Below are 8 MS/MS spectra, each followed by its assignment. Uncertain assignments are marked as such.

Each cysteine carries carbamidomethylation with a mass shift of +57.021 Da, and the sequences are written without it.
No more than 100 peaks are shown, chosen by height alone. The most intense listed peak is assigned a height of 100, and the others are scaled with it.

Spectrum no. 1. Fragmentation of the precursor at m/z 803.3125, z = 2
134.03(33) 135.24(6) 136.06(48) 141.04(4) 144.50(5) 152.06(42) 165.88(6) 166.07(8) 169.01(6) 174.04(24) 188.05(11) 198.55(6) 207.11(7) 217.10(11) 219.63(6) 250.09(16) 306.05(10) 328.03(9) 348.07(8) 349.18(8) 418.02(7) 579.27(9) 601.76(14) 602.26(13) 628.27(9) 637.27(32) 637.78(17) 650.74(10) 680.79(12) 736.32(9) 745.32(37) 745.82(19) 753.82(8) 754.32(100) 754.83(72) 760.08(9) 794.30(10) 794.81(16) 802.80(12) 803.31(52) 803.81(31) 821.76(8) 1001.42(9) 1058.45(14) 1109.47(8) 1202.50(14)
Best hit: FSAGSGSES[Phospho]HTESSR, 0.60 or FSAGSGS[Phospho]ESHTESSR, 0.30
These differ only in where the modification sits.
Peak assignments for the leading candidate: 349.18 [y3] | 579.27 [y5] | 650.74 [y12 2+] | 1001.42 [y9-H3PO4] | 1058.45 [y10-H3PO4] | 1202.50 [y12-H3PO4] | 601.76 [y12-H3PO4 2+] | 637.27 [y13-H3PO4 2+] | 680.79 [y14-H3PO4 2+] | 217.10 [b2-H2O] | 207.11 [a2] | 754.32 [parent-H3PO4 2+] | 794.30 [parent-H2O 2+] | 794.81 [parent-NH3 2+] | 803.31 [parent 2+] | 602.26 [y12-H3PO4 2+ M+1] | 637.78 [y13-H3PO4 2+ M+1] | 754.83 [parent-H3PO4 2+ M+1] | 803.81 [parent 2+ M+1]

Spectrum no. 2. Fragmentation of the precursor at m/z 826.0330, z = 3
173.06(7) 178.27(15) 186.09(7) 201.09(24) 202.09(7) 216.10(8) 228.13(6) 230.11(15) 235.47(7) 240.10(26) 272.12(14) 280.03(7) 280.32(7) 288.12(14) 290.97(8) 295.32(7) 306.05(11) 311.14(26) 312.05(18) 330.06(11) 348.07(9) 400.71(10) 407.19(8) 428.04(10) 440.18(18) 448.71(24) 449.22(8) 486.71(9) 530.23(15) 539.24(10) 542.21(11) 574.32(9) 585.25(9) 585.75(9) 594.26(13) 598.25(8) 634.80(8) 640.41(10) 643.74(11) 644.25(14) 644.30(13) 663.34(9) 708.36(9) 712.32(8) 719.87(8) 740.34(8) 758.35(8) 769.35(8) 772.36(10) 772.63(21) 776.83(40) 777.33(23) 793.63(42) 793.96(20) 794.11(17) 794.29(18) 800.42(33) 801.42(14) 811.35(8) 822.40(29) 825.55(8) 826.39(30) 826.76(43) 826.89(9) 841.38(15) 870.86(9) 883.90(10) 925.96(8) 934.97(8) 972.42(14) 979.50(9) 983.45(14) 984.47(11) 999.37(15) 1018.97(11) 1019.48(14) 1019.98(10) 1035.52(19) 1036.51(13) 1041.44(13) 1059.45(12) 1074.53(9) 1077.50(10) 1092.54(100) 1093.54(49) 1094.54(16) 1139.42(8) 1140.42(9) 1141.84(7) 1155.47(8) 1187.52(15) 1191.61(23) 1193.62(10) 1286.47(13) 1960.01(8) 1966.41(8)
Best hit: no confident match

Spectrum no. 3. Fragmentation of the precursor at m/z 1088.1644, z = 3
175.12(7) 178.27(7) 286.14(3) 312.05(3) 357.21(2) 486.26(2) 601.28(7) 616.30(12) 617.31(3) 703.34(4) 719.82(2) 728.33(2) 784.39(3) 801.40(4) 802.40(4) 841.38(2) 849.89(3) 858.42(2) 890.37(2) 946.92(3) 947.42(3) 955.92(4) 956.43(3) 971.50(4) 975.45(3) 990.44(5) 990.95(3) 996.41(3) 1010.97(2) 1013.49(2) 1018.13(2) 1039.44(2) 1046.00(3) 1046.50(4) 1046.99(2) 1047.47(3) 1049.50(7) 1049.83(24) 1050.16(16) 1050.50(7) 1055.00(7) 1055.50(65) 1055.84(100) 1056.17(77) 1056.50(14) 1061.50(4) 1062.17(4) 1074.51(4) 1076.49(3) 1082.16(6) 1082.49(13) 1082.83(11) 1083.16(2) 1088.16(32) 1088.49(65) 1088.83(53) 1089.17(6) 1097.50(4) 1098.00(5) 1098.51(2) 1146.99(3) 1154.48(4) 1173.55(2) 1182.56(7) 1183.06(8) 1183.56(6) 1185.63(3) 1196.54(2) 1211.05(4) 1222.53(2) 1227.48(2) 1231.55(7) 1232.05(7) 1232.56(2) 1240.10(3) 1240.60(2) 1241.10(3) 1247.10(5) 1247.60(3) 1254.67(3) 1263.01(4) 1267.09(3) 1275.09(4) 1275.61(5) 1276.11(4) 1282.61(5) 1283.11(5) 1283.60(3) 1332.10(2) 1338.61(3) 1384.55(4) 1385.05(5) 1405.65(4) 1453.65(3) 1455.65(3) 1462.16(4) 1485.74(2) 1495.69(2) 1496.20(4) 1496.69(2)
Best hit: KLDEDSIGLTLS[Phospho]PDKDHEDGSQVSPTQDR, 0.99
Peak assignments: 175.12 [y1] | 616.30 [y5] | 703.34 [y6] | 1074.51 [y10] | 1455.65 [y13] | 728.33 [y13 2+] | 849.89 [y15 2+] | 955.92 [y17 2+] | 1039.44 [y18 2+] | 1231.55 [y22 2+] | 1453.65 [y26 2+] | 357.21 [b3] | 486.26 [b4] | 601.28 [b5] | 801.40 [b7] | 858.42 [b8] | 971.50 [b9] | 1185.63 [b11] | 946.92 [y17-H2O 2+] | 990.44 [y18-H3PO4 2+] | 1097.50 [y20-H3PO4 2+] | 1182.56 [y22-H3PO4 2+] | 1282.61 [y24-H3PO4 2+] | 1462.16 [y27-H3PO4 2+] | 1254.67 [b12-H3PO4] | 1046.00 [b19-H3PO4 2+] | 1222.53 [b22-NH3 2+] | 1275.09 [b24-H3PO4 2+] | 1495.69 [b28-H3PO4 2+] | 1055.50 [parent-H3PO4 3+] | 1082.16 [parent-H2O 3+] | 1088.16 [parent 3+] | 286.14 [internal-SPT] | 617.31 [y5 M+1] | 802.40 [b7 M+1] | 947.42 [y17-H2O 2+ M+1] | 956.43 [y17 2+ M+1] | 990.95 [y18-H3PO4 2+ M+1] | 1046.50 [b19-H3PO4 2+ M+1] | 1046.99 [b19-H3PO4 2+ M+2] | 1047.47 [b19-H3PO4 2+ M+3] | 1055.84 [parent-H3PO4 3+ M+1] | 1056.17 [parent-H3PO4 3+ M+2] | 1056.50 [parent-H3PO4 3+ M+3] | 1082.49 [parent-H2O 3+ M+1] | 1082.83 [parent-H2O 3+ M+2] | 1083.16 [parent-H2O 3+ M+3] | 1088.49 [parent 3+ M+1] | 1088.83 [parent 3+ M+2] | 1089.17 [parent 3+ M+3] | 1098.00 [y20-H3PO4 2+ M+1] | 1098.51 [y20-H3PO4 2+ M+2] | 1183.06 [y22-H3PO4 2+ M+1] | 1183.56 [y22-H3PO4 2+ M+2] | 1232.05 [y22 2+ M+1] | 1232.56 [y22 2+ M+2] | 1275.61 [b24-H3PO4 2+ M+1] | 1276.11 [b24-H3PO4 2+ M+2] | 1283.11 [y24-H3PO4 2+ M+1] | 1283.60 [y24-H3PO4 2+ M+2] | 1496.20 [b28-H3PO4 2+ M+1] | 1496.69 [b28-H3PO4 2+ M+2]

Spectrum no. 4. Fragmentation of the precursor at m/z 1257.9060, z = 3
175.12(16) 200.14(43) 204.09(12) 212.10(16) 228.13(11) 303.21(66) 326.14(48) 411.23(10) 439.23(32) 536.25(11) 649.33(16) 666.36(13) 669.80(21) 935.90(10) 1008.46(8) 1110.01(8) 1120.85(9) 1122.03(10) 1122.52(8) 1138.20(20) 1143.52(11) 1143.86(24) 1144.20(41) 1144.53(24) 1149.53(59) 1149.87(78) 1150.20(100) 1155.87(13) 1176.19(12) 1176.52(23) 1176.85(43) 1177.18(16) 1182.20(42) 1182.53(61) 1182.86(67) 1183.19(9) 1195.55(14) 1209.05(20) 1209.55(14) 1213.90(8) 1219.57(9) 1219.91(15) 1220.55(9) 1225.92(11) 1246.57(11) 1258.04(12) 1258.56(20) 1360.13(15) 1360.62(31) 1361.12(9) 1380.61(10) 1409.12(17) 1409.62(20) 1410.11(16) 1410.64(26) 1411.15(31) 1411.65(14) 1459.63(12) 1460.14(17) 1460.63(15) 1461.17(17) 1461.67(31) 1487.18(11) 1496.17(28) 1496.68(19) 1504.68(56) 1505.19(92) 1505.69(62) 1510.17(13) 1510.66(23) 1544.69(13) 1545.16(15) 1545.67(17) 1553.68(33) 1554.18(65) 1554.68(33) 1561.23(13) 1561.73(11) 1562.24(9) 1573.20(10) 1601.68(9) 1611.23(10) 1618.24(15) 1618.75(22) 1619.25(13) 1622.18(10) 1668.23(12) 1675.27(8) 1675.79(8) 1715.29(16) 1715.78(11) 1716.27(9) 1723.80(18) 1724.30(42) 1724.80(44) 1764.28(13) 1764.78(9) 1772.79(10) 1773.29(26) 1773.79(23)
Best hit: NLPNNISTTGGNTFGGLNETENTSPNPARSS[Phospho]MDKR, 0.65 or NLPNNISTTGGNTFGGLNETENTSPNPARS[Phospho]SMDKR, 0.25
These differ only in where the modification sits.
Peak assignments for the leading candidate: 175.12 [y1] | 303.21 [y2] | 669.80 [y11 2+] | 935.90 [y16 2+] | 1380.61 [y25 2+] | 1409.12 [y26 2+] | 1459.63 [y27 2+] | 1510.17 [y28 2+] | 1553.68 [y29 2+] | 1182.20 [y33 3+] | 228.13 [b2] | 439.23 [b4] | 666.36 [b6] | 1008.46 [y18-H3PO4 2+] | 1122.03 [y21-H3PO4 2+] | 1195.55 [y22-H3PO4 2+] | 1360.13 [y26-H3PO4 2+] | 1410.64 [y27-H3PO4 2+] | 1461.17 [y28-H3PO4 2+] | 1504.68 [y29-H3PO4 2+] | 1544.69 [y29-H2O 2+] | 1545.16 [y29-NH3 2+] | 1561.23 [y30-H3PO4 2+] | 1601.68 [y30-NH3 2+] | 1618.24 [y31-H3PO4 2+] | 1675.27 [y32-H3PO4 2+] | 1715.29 [y32-H2O 2+] | 1723.80 [y33-H3PO4 2+] | 1764.28 [y33-NH3 2+] | 536.25 [b5-NH3] | 649.33 [b6-NH3] | 200.14 [a2] | 411.23 [a4] | 212.10 [internal-PN] | 326.14 [internal-PNN] | 1122.52 [y21-H3PO4 2+ M+1] | 1182.53 [y33 3+ M+1] | 1182.86 [y33 3+ M+2] | 1183.19 [y33 3+ M+3] | 1360.62 [y26-H3PO4 2+ M+1] | 1361.12 [y26-H3PO4 2+ M+2] | 1409.62 [y26 2+ M+1] | 1410.11 [y26 2+ M+2] | 1411.15 [y27-H3PO4 2+ M+1] | 1411.65 [y27-H3PO4 2+ M+2] | 1460.14 [y27 2+ M+1] | 1460.63 [y27 2+ M+2] | 1461.67 [y28-H3PO4 2+ M+1] | 1505.19 [y29-H3PO4 2+ M+1] | 1505.69 [y29-H3PO4 2+ M+2] | 1510.66 [y28 2+ M+1] | 1545.67 [y29-NH3 2+ M+1] | 1554.18 [y29 2+ M+1] | 1554.68 [y29 2+ M+2] | 1561.73 [y30-H3PO4 2+ M+1] | 1562.24 [y30-H3PO4 2+ M+2] | 1618.75 [y31-H3PO4 2+ M+1] | 1619.25 [y31-H3PO4 2+ M+2] | 1675.79 [y32-H3PO4 2+ M+1] | 1715.78 [y32-H2O 2+ M+1] | 1716.27 [y32-H2O 2+ M+2] | 1724.30 [y33-H3PO4 2+ M+1] | 1724.80 [y33-H3PO4 2+ M+2] | 1764.78 [y33-NH3 2+ M+1]

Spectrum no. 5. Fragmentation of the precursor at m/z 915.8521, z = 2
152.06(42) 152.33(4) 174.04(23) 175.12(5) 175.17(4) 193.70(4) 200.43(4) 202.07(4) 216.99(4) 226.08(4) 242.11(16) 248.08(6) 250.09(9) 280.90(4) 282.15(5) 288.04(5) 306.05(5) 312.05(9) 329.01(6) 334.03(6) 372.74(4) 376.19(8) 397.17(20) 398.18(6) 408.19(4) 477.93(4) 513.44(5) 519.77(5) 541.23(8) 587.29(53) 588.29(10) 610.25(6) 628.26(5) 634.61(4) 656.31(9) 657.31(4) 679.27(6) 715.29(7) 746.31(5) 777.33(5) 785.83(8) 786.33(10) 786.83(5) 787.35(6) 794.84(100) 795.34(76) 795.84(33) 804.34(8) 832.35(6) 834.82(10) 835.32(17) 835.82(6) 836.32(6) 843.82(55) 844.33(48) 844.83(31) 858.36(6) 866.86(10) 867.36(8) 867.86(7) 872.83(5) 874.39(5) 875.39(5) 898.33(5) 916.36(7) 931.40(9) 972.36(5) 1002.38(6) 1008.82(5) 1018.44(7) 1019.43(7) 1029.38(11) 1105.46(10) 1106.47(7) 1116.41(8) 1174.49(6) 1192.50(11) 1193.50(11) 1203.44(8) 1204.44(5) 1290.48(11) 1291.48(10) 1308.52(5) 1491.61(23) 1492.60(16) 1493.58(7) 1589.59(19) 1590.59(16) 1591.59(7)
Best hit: SGPPSDSSSGSMS[Phospho]PNSNR, 0.98
Peak assignments: 175.12 [y1] | 376.19 [y3] | 587.29 [y5] | 972.36 [y8] | 1029.38 [y9] | 1116.41 [y10] | 1203.44 [y11] | 1290.48 [y12] | 1589.59 [y15] | 843.82 [y16 2+] | 242.11 [b3] | 541.23 [b6] | 628.26 [b7] | 715.29 [b8] | 656.31 [y6-H3PO4] | 787.35 [y7-H3PO4] | 874.39 [y8-H3PO4] | 931.40 [y9-H3PO4] | 1018.44 [y10-H3PO4] | 1105.46 [y11-H3PO4] | 1192.50 [y12-H3PO4] | 1491.61 [y15-H3PO4] | 746.31 [y15-H3PO4 2+] | 794.84 [y16-H3PO4 2+] | 834.82 [y16-H2O 2+] | 835.32 [y16-NH3 2+] | 408.19 [b5-H2O] | 610.25 [b7-H2O] | 866.86 [parent-H3PO4 2+] | 282.15 [internal-PPS] | 397.17 [internal-PPSD] | 398.18 [internal-PPSD M+1] | 588.29 [y5 M+1] | 657.31 [y6-H3PO4 M+1] | 795.34 [y16-H3PO4 2+ M+1] | 795.84 [y16-H3PO4 2+ M+2] | 835.82 [y16-NH3 2+ M+1] | 836.32 [y16-NH3 2+ M+2] | 844.33 [y16 2+ M+1] | 844.83 [y16 2+ M+2] | 867.36 [parent-H3PO4 2+ M+1] | 867.86 [parent-H3PO4 2+ M+2] | 875.39 [y8-H3PO4 M+1] | 1019.43 [y10-H3PO4 M+1] | 1106.47 [y11-H3PO4 M+1] | 1193.50 [y12-H3PO4 M+1] | 1204.44 [y11 M+1] | 1291.48 [y12 M+1] | 1492.60 [y15-H3PO4 M+1] | 1493.58 [y15-H3PO4 M+2] | 1590.59 [y15 M+1] | 1591.59 [y15 M+2]

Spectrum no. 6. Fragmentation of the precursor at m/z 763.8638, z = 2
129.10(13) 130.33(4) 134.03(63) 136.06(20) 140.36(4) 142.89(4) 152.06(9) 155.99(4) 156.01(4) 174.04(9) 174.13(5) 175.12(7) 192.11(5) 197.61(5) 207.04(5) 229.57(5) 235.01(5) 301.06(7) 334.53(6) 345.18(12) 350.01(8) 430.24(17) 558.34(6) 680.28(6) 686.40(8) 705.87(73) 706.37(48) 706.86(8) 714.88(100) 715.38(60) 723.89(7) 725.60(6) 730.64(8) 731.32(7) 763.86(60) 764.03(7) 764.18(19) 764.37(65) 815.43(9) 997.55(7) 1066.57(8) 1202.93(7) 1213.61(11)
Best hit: SKESS[Phospho]IEQKPASR, 0.60 or SKES[Phospho]SIEQKPASR, 0.40
These differ only in where the modification sits.
Peak assignments for the leading candidate: 175.12 [y1] | 430.24 [y4] | 558.34 [y5] | 686.40 [y6] | 815.43 [y7] | 345.18 [b3] | 997.55 [y9-H3PO4] | 1213.61 [y11-H3PO4] | 714.88 [parent-H3PO4 2+] | 763.86 [parent 2+] | 715.38 [parent-H3PO4 2+ M+1] | 764.37 [parent 2+ M+1]

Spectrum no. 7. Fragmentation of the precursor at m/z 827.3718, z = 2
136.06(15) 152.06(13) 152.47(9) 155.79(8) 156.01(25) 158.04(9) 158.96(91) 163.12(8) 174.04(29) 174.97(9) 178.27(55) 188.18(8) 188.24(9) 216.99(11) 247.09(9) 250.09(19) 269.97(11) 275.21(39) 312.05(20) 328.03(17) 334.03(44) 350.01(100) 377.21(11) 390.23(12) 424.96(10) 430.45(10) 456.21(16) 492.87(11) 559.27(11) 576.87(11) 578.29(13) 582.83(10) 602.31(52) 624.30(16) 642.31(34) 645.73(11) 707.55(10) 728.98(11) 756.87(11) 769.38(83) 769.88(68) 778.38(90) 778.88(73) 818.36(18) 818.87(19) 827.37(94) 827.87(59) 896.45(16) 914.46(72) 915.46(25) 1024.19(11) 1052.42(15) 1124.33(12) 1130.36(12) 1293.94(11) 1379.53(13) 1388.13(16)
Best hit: no confident match

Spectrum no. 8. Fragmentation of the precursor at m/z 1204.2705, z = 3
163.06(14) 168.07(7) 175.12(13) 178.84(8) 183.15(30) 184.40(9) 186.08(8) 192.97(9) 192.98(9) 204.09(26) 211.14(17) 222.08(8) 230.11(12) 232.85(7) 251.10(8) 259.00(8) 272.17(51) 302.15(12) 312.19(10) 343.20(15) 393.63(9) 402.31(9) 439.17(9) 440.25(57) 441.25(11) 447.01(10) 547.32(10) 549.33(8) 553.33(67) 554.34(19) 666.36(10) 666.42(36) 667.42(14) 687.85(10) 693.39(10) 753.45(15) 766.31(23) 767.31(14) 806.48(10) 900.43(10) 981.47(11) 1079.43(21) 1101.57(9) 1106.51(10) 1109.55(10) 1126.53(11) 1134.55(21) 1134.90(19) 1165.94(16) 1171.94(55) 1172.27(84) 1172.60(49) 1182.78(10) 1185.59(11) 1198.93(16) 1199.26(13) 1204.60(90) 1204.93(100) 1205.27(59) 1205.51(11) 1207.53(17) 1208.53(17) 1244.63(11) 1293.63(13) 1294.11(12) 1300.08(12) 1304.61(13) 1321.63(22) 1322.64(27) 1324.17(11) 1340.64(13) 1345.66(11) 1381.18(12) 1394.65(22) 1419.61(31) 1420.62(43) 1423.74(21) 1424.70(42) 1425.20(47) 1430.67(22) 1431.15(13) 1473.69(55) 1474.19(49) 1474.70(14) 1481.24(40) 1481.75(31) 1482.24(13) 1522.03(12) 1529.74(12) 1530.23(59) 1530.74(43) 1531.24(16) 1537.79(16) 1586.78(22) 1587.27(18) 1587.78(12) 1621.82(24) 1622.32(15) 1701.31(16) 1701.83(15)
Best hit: unknown

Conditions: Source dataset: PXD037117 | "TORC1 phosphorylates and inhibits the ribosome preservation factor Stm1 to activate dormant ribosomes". Organisms in this study: Saccharomyces cerevisiae and Homo sapiens. Spectra from Orbitrap Fusion Lumos.